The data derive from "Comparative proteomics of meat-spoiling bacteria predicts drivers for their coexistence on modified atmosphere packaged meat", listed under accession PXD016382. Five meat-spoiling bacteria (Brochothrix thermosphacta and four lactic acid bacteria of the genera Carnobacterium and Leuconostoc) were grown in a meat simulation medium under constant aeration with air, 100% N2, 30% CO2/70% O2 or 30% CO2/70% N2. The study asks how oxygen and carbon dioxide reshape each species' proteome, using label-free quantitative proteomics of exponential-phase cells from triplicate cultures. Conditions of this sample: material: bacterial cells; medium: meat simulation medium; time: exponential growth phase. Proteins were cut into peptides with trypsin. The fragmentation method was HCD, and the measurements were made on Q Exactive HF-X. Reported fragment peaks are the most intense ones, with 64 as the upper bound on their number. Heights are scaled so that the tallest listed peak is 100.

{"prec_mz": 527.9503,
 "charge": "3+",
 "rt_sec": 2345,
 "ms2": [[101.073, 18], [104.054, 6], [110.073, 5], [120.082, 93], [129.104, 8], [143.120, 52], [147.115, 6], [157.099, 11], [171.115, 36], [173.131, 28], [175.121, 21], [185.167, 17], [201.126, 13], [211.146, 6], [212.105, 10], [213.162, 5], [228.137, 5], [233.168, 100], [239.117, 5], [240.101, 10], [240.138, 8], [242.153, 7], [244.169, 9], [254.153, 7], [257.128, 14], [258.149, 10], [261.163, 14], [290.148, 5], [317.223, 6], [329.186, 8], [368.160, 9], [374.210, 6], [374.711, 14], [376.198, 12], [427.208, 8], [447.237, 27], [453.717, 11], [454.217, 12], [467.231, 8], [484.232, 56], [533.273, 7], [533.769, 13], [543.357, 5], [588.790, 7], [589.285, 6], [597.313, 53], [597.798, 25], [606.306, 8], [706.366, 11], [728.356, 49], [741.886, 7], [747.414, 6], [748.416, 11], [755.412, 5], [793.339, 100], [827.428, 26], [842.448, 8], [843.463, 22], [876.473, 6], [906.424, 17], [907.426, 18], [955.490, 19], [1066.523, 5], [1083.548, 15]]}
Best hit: VASLQQQVMIGHDR
Confidence: 99%
Runners-up: none
Matched intensity: 41%
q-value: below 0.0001
Observed mass: 1580.829 Da
Residues the ladder does not order: none
Ion assignments: {"y4": 484.232, "y5": 597.313, "a2": 143.120, "y6": 728.356, "b2": 171.115, "y7": 827.428, "y10-NH3(2+)": 597.798, "y1": 175.121, "y8": 955.490, "Q immonium": 101.073, "y9": 1083.548, "y9-NH3(2+)": 533.769, "y12(2+)": 706.366, "b3": 258.149, "b3-H2O": 240.138, "y3": 427.208, "SLQ internal": 329.186, "y10(2+)": 606.306, "y9-H2O(2+)": 533.273, "y13(2+)": 741.886, "M immonium": 104.054, "y2": 290.148, "y9-NH3": 1066.523, "H immonium": 110.073, "b7": 755.412}